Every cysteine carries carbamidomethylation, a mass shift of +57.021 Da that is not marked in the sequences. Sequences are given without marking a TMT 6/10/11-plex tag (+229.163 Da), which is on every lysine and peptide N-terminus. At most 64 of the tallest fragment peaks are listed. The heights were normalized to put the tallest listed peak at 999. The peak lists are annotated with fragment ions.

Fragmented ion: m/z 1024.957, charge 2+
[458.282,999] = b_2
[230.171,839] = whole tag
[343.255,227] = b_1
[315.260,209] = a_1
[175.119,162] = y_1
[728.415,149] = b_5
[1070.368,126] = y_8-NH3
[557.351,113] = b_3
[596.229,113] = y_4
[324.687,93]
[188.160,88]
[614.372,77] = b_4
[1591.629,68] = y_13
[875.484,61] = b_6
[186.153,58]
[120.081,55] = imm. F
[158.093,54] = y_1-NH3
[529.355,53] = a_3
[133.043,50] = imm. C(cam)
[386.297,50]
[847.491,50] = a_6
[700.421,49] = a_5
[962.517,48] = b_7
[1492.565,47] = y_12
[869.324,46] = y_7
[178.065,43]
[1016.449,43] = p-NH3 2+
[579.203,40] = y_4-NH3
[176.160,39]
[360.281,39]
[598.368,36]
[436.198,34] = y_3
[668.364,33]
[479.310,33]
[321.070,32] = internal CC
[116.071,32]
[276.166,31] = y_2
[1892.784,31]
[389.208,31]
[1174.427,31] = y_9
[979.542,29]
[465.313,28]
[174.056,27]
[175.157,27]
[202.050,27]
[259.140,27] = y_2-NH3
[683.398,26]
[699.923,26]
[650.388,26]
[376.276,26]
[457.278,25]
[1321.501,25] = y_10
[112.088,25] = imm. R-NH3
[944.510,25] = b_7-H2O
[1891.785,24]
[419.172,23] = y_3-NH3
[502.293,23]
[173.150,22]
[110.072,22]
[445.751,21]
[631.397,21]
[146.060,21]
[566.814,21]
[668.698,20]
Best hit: LDVGNFSW(diox)GSECCTR (90%)
Formula: C82[13C]4H130N23[15N]O30S2; Matched intensity: 79%; Bond coverage: 12 of 14; Protein match: Small ribosomal subunit protein eS8 (Rps8, P62242); Position in protein: 60-74; Organism: Mus musculus; Measured neutral mass: 2047.899 Da

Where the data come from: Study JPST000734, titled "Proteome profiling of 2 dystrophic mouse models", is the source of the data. Organism: Mus musculus. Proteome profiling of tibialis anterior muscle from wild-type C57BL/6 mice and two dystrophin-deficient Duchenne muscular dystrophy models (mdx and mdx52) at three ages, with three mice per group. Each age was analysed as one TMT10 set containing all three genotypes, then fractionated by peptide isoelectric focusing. Conditions of this sample: strain: C57BL/6 background; material: tibialis anterior muscle; health: mixed: healthy and Duchenne muscular dystrophy models; time: 16 weeks of age; multiplexed genotypes: wild type, mdx, mdx52 (3 mice each); fraction: IEF fraction 33. Proteolytic enzyme: trypsin. Precursors were fragmented using HCD; instrument: Q Exactive.